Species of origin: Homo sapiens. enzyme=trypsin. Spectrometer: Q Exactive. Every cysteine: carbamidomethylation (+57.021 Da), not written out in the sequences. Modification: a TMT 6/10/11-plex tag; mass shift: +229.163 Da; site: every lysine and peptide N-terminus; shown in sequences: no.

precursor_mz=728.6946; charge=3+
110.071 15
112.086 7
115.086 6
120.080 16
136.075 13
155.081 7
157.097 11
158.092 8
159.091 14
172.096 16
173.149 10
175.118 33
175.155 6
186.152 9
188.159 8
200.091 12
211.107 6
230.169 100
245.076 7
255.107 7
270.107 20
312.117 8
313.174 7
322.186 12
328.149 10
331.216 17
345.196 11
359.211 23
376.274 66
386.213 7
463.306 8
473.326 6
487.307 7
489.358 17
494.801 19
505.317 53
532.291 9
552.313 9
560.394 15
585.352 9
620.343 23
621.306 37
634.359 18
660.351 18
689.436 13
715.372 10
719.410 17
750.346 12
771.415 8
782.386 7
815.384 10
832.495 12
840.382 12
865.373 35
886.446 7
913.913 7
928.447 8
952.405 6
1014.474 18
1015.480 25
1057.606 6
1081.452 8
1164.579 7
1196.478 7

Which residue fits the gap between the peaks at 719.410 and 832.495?
The observed gap, 113.085, agrees with the residue mass of leucine or isoleucine (L/I), 113.084.

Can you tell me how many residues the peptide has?
A total of 14 residues.

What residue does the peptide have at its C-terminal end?
K, that is, lysine.

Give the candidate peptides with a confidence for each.
EFDEDSEDRLVN(deam)EK
Match confidence: 0.99

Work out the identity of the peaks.
230.169,intact tag
376.274,y1
505.317,y2
621.306,b3
865.373,b5
620.343,y3
359.211,b1
494.801,y6^2
660.351,y9^2
331.216,a1
719.410,y4
120.080,imm(F)
750.346,b4
832.495,y5
840.382,b12^2
552.313,y7^2
1081.452,b7
782.386,y11^2
1196.478,b8
245.076,int. DE
112.086,imm(R-NH3)
487.307,y2-H2O
952.405,b6

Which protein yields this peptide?
Septin-9 (SEPTIN9, Q9UHD8), residues 477 to 490.

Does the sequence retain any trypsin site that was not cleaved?
The peptide has 1, after R9.